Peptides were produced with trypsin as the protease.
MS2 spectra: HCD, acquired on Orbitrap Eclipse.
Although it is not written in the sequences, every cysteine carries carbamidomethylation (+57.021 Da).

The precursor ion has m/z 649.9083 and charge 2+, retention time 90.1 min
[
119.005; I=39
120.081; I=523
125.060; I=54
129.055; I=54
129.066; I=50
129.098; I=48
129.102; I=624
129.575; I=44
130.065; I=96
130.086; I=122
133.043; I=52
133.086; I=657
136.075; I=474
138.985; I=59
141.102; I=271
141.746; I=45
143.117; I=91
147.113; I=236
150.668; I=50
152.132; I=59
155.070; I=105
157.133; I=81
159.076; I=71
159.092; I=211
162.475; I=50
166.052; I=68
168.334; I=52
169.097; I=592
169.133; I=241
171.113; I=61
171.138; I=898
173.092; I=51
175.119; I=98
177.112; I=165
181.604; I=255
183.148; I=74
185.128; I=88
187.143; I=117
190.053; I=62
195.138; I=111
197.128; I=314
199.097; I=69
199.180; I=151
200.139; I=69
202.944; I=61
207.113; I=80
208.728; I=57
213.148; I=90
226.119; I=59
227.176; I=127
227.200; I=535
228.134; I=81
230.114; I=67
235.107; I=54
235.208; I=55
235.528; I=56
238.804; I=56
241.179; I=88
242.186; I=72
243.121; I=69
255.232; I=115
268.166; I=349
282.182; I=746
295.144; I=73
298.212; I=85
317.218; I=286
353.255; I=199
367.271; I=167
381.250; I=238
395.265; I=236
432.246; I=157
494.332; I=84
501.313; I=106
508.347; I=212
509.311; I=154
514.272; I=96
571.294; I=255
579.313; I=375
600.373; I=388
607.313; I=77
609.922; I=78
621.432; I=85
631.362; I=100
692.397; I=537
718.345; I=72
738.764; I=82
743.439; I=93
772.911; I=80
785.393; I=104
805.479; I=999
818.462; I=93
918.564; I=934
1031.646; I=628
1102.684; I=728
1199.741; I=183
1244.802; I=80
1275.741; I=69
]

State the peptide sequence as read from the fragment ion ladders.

A neutral mass of 1297.802 Da follows from the precursor at m/z 649.9083 with charge 2+.

For the y series, read from the C-terminus and start from water plus a proton (19.018):
y1 147.113: +128.095 = K
y3 317.218: +170.105 = a gap that could be A + V, or G + L/I
y4 432.246: +115.028 = D
y5 579.313: +147.067 = F
y6 692.397: +113.084 = L/I
y7 805.479: +113.082 = L/I
y8 918.564: +113.085 = L/I
y9 1031.646: +113.082 = L/I
y10 1102.684: +71.038 = A
y11 1199.741: +97.057 = P
From the end of the y ladder to the whole peptide (MH+): 99.07 = V

b ladder from the N-terminus, baseline proton = 1.007:
b2 197.128: +196.121 = a gap that could be P + V
b3 268.166: +71.038 = A
b4 381.250: +113.084 = L/I
b5 494.332: +113.082 = L/I

Partial sequence: VPALLLLFD{170.105}K. L stands for leucine or isoleucine, which have the same mass.

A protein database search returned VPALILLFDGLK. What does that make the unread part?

- GL: calculated 170.106, observed 170.105
Calculated mass 1297.801 Da; observed 1297.802 Da.

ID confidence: 99%
Ions assigned: 805.479 = y7 | 918.564 = y8 | 282.182 = internal PAL | 1102.684 = y10 | 1031.646 = y9 | 129.102 = y1-H2O | 692.397 = y6 | 120.081 = immonium F | 600.373 = y11^2 | 579.313 = y5 | 268.166 = b3 | 197.128 = b2 | 317.218 = y3 | 169.133 = a2 | 381.250 = b4 | 147.113 = y1 | 395.265 = internal PALI | 508.347 = internal PALIL | 353.255 = a4 | 1199.741 = y11 | 432.246 = y4 | 130.086 = y1-NH3 | 298.212 = internal ALI | 621.432 = internal PALILL | 494.332 = b5 | 242.186 = y2-H2O